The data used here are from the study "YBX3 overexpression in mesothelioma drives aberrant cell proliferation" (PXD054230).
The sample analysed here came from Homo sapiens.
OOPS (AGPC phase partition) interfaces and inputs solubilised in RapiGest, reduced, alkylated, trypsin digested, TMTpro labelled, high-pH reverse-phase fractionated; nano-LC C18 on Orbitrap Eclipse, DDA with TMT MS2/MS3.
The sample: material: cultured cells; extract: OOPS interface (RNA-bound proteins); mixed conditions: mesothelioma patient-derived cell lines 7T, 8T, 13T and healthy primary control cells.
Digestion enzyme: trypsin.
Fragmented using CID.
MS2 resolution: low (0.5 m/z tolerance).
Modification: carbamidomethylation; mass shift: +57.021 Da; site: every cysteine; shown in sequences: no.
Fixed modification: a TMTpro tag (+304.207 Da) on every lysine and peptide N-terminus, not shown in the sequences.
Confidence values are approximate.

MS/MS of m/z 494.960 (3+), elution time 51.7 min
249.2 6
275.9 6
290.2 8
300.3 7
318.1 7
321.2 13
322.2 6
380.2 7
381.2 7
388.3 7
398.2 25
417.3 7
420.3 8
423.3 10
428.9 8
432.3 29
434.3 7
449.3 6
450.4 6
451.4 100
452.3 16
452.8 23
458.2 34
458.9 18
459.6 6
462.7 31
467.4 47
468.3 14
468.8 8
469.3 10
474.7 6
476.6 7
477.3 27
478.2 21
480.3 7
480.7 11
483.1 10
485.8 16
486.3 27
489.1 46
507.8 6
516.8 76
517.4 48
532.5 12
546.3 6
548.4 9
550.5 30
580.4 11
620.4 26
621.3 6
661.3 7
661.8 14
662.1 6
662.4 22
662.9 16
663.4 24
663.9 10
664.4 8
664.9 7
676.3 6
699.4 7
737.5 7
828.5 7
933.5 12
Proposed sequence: EGEALEVK - 60%
Peaks accounted for:
- y2^2+, 275.9
- y5^2+, 432.3
- y1, 451.4
- y1 M+1, 452.3
- b6-H2O^2+, 458.2
- b6^2+, 467.4
- prec-H2O^3+, 489.1
- b7^2+, 516.8
- y2-H2O, 532.5
- y2, 550.5
- b3, 620.4
- b3 M+1, 621.3
- y3-NH3, 662.4
- b6, 933.5